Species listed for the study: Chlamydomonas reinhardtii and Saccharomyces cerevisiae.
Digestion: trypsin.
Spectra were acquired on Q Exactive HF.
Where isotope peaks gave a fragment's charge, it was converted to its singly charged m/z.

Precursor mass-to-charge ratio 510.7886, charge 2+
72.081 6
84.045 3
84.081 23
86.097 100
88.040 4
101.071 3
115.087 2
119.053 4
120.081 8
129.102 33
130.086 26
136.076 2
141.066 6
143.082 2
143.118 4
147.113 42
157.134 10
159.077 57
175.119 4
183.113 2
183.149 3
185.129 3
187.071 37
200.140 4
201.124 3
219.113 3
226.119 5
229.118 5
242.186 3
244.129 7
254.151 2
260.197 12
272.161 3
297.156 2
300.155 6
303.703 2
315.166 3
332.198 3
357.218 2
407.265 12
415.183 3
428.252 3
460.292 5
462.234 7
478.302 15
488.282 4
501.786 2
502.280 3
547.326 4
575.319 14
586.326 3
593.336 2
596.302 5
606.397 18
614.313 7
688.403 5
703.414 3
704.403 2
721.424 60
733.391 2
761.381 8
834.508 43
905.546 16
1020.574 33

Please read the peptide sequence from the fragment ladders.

The precursor sits at m/z 510.7886 with charge 2+, so the neutral mass is 1019.563 Da.

y series read C-terminus first; origin at water plus a proton (19.018):
y1 147.113: +128.095 = K
y2 260.197: +113.084 = L/I
y3 407.265: +147.068 = F
y4 478.302: +71.037 = A
y5 606.397: +128.095 = K
y6 721.424: +115.027 = D
y7 834.508: +113.084 = L/I
y8 905.546: +71.038 = A
Remainder from the last y ion to MH+: 115.02 = D

Beginning at a proton (1.007), read the b ions from the N-terminus:
b ion 187.071: +186.064 = a mass that would fit W, or A + D, or E + G
b ion 300.155: +113.084 = L/I
b ion 415.183: +115.028 = D
b ion 614.313: +199.130 = a mass that would fit A + K
b ion 761.381: +147.068 = F
End of the b ladder to MH+ - H2O: 241.18 = a mass that would fit K + L/I

Sequence matched: DAIDKAFLK (theoretical mass 1019.565 Da). The steps do not tell L from I, so the letters chosen there are not shown by the ladders.

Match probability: 0.99
Peak assignments:
imm(K-NH3)	84.081
imm(L/I)	86.097
a(1)+	88.040
imm(F)	120.081
y(1)-H2O+	129.102
y(1)-NH3+	130.086
y(1)+	147.113
internal AI-CO	157.134
a(2)+	159.077
internal AI	185.129
b(2)+	187.071
internal KA	200.140
internal ID-CO	201.124
internal AF	219.113
internal ID	229.118
y(2)-H2O+	242.186
internal DK	244.129
y(2)+	260.197
a(3)+	272.161
b(3)+	300.155
y(5)++	303.703
internal DKA	315.166
internal AFL	332.198
y(3)+	407.265
b(4)+	415.183
internal AIDK	428.252
y(4)-H2O+	460.292
internal DKAF	462.234
y(4)+	478.302
precursor-H2O++	501.786
precursor-NH3++	502.280
b(6)-H2O+	596.302
y(5)+	606.397
b(6)+	614.313
y(6)-H2O+	703.414
y(6)-NH3+	704.403
y(6)+	721.424
a(7)+	733.391
b(7)+	761.381
y(7)+	834.508
y(8)+	905.546
precursor+	1020.574